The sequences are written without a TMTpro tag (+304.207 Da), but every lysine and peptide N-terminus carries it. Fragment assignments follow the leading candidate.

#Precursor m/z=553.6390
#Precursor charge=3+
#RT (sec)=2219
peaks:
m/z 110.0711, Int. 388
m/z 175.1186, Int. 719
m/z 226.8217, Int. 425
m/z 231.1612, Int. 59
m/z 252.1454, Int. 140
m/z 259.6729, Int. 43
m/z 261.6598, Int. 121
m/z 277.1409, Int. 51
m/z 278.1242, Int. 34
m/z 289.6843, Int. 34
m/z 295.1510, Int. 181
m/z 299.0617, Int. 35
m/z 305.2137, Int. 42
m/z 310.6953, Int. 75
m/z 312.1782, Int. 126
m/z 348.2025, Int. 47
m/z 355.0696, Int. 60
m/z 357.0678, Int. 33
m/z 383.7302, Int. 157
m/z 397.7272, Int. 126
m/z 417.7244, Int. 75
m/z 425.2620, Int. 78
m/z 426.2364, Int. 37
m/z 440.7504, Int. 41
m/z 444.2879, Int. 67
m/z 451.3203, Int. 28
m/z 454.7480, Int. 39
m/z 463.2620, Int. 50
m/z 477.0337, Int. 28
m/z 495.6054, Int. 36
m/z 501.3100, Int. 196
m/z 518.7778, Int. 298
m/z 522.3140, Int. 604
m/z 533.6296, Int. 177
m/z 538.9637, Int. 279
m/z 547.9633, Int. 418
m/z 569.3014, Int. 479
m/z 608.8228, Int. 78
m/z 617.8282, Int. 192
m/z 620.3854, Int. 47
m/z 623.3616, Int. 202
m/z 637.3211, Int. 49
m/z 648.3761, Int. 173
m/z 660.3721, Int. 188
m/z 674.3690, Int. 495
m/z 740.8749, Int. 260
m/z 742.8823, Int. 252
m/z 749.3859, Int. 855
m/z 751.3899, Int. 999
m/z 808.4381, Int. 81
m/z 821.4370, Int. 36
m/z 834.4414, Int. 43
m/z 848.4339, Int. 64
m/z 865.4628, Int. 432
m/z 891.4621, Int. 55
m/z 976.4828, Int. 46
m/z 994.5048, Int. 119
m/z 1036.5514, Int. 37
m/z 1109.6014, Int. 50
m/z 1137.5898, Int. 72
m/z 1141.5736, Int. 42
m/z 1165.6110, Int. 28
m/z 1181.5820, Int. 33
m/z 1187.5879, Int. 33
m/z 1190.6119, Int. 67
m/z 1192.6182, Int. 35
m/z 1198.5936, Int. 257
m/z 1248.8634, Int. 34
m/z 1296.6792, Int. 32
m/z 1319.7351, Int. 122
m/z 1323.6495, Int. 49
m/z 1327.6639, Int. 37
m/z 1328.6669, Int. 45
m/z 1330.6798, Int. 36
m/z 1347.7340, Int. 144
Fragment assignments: 175.1186 y1, 312.1782 y2, 425.2620 y3, 522.3140 y4, 261.6598 y4^2, 623.3616 y5, 808.4381 y7, 865.4628 y8, 994.5048 y9, 1141.5736 y10, 1198.5936 y11, 231.1612 b1^2, 259.6729 b2^2, 397.7272 b4^2, 426.2364 b5^2, 454.7480 b6^2, 1036.5514 b7, 518.7778 b7^2, 1137.5898 b8, 569.3014 b8^2, 617.8282 b9^2, 1347.7340 b10, 674.3690 b10^2, 295.1510 y2-NH3, 848.4339 y8-NH3, 501.3100 b2-NH3, 648.3761 b3-NH3, 834.4414 b5-NH3, 417.7244 b5-NH3^2, 891.4621 b6-NH3, 608.8228 b9-H2O^2, 1109.6014 a8, 1319.7351 a10, 547.9633 precursor-NH3^3, 348.2025 int(PLH), 110.0711 H immonium, 305.2137 tag ion
Possible identities: {"RGFEGGQTPLHR": "99%"}
Mods: only the fixed ones
Chemical formula: C66[13C]7H116N22[15N]2O20
Calculated mass: 1657.8973 Da
Mass error: -1.3 ppm
Matched intensity: 58%
Observed mass: 1657.895 Da
Order not fixed by the main ion series: none

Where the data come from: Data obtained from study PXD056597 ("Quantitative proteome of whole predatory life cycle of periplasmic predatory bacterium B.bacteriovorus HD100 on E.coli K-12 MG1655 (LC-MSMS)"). Sample source (organism): Bdellovibrio bacteriovorus HD100. Sample conditions: strain: HD100 and K-12 MG1655; material: cell pellet; genotype: wild type; medium: Ca/HEPES buffer. Digestion of the proteins employed trypsin. The peptides were measured on Orbitrap Fusion Lumos.